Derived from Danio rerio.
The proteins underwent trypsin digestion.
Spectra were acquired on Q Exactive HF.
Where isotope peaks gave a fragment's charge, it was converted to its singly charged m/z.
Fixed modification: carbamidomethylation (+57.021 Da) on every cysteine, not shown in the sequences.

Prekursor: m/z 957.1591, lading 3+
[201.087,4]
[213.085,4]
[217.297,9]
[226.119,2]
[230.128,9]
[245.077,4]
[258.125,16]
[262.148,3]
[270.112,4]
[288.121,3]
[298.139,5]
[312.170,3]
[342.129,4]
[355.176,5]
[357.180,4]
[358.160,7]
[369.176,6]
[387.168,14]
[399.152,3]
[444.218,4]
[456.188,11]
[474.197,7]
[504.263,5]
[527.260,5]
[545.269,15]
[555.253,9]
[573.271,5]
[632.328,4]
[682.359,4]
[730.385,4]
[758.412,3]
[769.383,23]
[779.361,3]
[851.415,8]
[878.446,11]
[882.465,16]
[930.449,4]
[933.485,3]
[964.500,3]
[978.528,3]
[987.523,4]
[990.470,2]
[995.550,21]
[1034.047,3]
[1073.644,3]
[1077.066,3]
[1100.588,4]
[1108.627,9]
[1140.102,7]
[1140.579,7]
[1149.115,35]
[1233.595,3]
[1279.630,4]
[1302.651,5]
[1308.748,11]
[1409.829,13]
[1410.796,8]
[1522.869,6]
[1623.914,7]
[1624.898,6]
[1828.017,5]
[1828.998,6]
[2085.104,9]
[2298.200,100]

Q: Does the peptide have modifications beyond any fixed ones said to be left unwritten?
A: Modifications to report: none.

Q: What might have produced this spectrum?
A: WAESVPDEGAGFTLTSLILLHQLEDK [0.99]

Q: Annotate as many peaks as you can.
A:
  201.09 int. AE
  213.09 int. PD
  230.13 a2
  245.08 int. DE
  258.13 b2
  342.13 int. PDE
  358.16 int. LED
  387.17 b3
  399.15 int. PDEG
  456.19 b4-H2O
  474.20 b4
  504.26 y4
  545.27 a5
  555.25 b5-H2O
  573.27 b5
  632.33 y5
  769.38 y6
  882.47 y7
  978.53 y18++
  995.55 y8
  1034.05 y19-H2O++
  1100.59 y20++
  1108.63 y9
  1140.10 y21-H2O++
  1140.58 y21-NH3++
  1149.12 y21++
  1308.75 y11
  1522.87 y13
  1623.91 y14
  1828.02 y16
  2085.10 y19